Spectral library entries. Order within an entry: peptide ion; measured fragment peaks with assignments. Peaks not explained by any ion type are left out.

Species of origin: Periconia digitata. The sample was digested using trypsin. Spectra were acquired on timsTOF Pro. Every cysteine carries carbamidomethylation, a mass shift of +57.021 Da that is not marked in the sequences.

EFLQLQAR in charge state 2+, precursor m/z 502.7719
249.117   111 "a2"
259.102   26 "b2-H2O"
277.115   37 "b2"
357.195   20 "y3-NH3"
374.221   247 "y3"
389.216   43 "FLQ internal"
390.197   20 "b3"
470.263   30 "y4-NH3"
487.299   558 "y4"
500.238   16 "b4-H2O"
598.324   396 "y5-NH3"
615.352   909 "y5"
711.418   151 "y6-NH3"
728.436   999 "y6"
875.523   39 "y7"
Match confidence: 99%